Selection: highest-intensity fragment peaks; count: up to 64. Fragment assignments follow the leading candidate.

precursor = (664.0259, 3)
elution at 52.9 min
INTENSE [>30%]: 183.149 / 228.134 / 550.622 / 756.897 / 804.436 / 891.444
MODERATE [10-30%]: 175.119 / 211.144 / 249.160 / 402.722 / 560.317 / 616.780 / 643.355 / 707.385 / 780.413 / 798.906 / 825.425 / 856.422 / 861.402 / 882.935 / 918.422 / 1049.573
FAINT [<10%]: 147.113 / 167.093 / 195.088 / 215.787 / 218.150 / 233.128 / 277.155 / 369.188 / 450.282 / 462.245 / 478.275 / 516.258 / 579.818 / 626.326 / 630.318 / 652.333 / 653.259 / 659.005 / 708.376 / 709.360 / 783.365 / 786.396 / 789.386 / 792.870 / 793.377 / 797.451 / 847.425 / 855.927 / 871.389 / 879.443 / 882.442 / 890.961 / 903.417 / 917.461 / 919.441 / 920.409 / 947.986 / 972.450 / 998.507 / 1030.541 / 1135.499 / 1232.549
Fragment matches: 175.12 -> y1 +R, 560.32 -> y6, 707.39 -> y7 +F, 804.44 -> y8 +P, 402.72 -> y8++, 998.51 -> y10 +GH, 756.90 -> y16++, 825.43 -> y17++ +H, 550.62 -> y17+++, 626.33 -> y19+++ +NI, 228.13 -> b2 +LN, 478.28 -> b4 +IH, 1049.57 -> b11, 462.25 -> y9-H2O++, 450.28 -> a4
Best hit: LNIHGGSLSLGHPFGATGVR
ID confidence: 0.90
Mods: none
Chemical formula: C88H140N28O25
Calculated mass: 1989.0544 Da
Intensity explained: 40%
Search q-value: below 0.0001
From protein: acetyl-CoA C-acyltransferase (ACAT3, D7G3H4)
Position in protein: 415-434
Organism: Ectocarpus siliculosus
Precursor neutral mass: 1989.056 Da
Order taken from the database: G5-L10, G15-V19

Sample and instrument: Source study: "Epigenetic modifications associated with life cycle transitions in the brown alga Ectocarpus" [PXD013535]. Organism(s): Ectocarpus siliculosus. Sample details: strain: Ec32; material: histones from isolated nuclei; extract: acid-extracted histones, SDS-PAGE gel band, protease digest. Digest: trypsin. Instrument: Q Exactive HF-X; fragmentation: HCD.